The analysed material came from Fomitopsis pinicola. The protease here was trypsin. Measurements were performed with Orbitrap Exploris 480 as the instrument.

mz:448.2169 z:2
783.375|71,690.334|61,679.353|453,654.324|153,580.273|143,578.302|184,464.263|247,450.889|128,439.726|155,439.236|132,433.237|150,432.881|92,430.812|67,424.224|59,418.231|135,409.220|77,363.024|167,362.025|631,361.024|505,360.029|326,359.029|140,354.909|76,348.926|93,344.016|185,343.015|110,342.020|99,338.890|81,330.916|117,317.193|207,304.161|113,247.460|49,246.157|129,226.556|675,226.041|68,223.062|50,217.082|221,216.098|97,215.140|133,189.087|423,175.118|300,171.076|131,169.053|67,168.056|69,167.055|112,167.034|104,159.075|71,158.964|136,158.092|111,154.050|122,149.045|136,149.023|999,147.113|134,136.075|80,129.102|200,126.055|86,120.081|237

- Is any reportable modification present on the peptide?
  No, none to report.

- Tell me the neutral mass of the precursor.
  894.419 Da, from (m/z − 1.00728) × 2.

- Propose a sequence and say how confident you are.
  #1 SETNFAAR (99%)

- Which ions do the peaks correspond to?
  175.118  y1
246.157  y2
317.193  y3
464.263  y4
578.302  y5
679.353  y6
217.082  b2
158.092  y1-17
189.087  a2
120.081  imm(F)

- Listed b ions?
  b2.